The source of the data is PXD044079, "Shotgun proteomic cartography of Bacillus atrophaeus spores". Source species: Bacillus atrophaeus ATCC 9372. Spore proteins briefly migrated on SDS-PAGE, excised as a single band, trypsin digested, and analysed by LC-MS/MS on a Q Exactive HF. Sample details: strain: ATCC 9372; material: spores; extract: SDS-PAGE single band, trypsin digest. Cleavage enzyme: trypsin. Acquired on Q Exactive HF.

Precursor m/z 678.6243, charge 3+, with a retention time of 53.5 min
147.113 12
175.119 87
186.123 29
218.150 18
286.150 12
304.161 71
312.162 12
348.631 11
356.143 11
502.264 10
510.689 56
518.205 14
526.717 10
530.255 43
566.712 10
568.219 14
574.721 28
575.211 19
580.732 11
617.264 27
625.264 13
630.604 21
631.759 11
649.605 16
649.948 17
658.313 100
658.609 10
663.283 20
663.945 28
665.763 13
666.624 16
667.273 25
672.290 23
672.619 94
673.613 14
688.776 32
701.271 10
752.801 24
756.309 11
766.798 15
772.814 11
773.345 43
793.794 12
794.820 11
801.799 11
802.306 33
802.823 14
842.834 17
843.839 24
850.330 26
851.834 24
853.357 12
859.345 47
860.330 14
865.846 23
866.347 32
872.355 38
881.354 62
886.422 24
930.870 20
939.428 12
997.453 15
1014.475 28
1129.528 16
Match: SGKGTAMAYDQIDGAPEER plus a calcium ion in place of two protons (+37.947 Da), site not determined
Probability: 0.90
Source protein: Elongation factor Tu (tuf, A0ABN3ZL50)
Species: Bacillus atrophaeus
Interpreted peaks: 658.31 = y6; 672.62 = precursor-18^3; 175.12 = y1; 304.16 = y2; 881.35 = y16^2; 510.69 = b10^2; 530.26 = y4; 773.35 = y7; 872.36 = y16-18^2; 802.31 = y14^2; 688.78 = b13^2; 866.35 = b17^2 iso1; 186.12 = GK internal; 1014.48 = y9; 574.72 = b11^2; 886.42 = y8; 752.80 = b15^2; 843.84 = y15-18^2; 865.85 = b17^2; 630.60 = y17^3; 649.61 = y18^3; 997.45 = y9-17; 766.80 = y13^2; 665.76 = y11^2; 793.79 = y14-17^2; 286.15 = y2-18; 312.16 = b4-18; 756.31 = y7-17; 356.14 = PEE internal; 502.26 = b6; 701.27 = y12^2